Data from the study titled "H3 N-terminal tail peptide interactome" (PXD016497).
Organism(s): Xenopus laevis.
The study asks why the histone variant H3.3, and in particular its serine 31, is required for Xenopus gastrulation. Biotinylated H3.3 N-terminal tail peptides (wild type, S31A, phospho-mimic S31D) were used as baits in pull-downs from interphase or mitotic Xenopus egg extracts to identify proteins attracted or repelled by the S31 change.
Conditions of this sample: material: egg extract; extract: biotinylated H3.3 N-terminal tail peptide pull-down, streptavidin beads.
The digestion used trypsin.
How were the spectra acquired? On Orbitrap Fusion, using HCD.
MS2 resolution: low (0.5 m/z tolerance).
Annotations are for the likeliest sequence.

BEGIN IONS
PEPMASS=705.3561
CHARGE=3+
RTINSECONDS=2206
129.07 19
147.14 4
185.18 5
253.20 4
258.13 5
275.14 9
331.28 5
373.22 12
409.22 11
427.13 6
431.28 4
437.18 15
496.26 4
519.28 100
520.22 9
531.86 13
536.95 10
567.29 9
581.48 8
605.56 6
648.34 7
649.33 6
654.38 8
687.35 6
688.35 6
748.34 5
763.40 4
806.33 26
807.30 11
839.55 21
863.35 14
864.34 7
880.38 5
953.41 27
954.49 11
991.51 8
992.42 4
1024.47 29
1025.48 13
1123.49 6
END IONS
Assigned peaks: y3 +VGR 331.28; y6 +STE 648.34; y8 +TG 806.33; y9 +F 953.41; y10 +A 1024.47; y11 +V 1123.49; y16^2+ 839.55; y17^3+ +H 605.56; b2 +LA 185.18; b4 +DH 437.18; b7 +PDV 748.34; b8 +D 863.35; b9 +K 991.51; b9^2+ 496.26; b11^2+ +VA 581.48; y7-18 687.35; b10-18^2+ 536.95; a4 409.22; y8 13C 807.30; b8 13C 864.34; y9 13C 954.49; b9 13C 992.42; y10 13C 1025.48
Proposed sequence: LADHPDVDKVAFTGSTEVGR (0.99)
Mods: none
Share of listed intensity explained: 53%
Cleavages seen: 11 of 19
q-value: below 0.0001
Measured neutral mass: 2113.046 Da
Residues the ladder does not order: L1-A2, P5-V7, T13-G14, S15-E17, V18-R20